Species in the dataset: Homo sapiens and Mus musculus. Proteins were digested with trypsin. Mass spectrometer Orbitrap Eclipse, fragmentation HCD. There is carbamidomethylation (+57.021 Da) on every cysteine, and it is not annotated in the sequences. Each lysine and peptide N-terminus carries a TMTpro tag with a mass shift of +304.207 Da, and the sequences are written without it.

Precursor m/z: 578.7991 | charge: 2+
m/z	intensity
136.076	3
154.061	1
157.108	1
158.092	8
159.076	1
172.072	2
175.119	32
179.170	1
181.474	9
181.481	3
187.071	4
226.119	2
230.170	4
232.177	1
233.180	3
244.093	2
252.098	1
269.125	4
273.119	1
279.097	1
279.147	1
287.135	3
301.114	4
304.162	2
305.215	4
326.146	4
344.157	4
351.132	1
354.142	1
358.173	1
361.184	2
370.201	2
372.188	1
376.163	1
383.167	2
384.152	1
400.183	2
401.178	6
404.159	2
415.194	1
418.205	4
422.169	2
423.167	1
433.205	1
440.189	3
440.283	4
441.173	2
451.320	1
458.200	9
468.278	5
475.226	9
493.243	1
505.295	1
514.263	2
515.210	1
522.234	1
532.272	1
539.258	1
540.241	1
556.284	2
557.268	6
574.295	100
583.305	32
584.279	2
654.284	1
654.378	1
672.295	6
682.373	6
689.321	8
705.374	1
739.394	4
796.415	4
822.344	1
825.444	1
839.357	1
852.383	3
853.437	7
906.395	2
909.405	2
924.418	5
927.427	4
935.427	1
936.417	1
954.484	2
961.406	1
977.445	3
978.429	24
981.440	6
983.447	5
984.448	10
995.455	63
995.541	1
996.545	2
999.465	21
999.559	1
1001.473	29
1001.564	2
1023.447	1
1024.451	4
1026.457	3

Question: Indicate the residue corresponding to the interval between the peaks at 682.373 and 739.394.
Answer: A difference of 57.021 is observed; it matches glycine (G), residue mass 57.021.

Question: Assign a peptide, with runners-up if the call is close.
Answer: YDVGGGER (prob. 99%)

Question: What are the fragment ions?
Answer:
- 136.076: immonium Y
- 157.108: y1-H2O+
- 158.092: y1-NH3+
- 159.076: internal GE-CO
- 172.072: internal GGG
- 175.119: y1+
- 187.071: internal GE
- 244.093: internal GGE
- 287.135: y2-NH3+
- 301.114: internal GGGE
- 304.162: y2+
- 305.215: intact tag
- 344.157: y3-NH3+
- 361.184: y3+
- 401.178: y4-NH3+
- 418.205: y4+
- 440.283: a1+
- 458.200: y5-NH3+
- 468.278: b1+
- 475.226: y5+
- 556.284: y6-H2O+
- 557.268: y6-NH3+
- 574.295: y6+
- 583.305: b2+
- 654.378: a3+
- 672.295: y7-NH3+
- 682.373: b3+
- 689.321: y7+
- 739.394: b4+
- 796.415: b5+
- 825.444: a6+
- 853.437: b6+

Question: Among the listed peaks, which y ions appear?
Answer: y1, y2, y3, y4, y5, y6 and y7.

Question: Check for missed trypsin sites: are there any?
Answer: There are none.

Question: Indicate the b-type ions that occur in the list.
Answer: b1, b2, b3, b4, b5 and b6.

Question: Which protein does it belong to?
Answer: Tyrosine-protein phosphatase non-receptor type 11 (PTPN11, Q06124, Homo sapiens), residues 179 to 186; it is shared, with other genes numbering 1.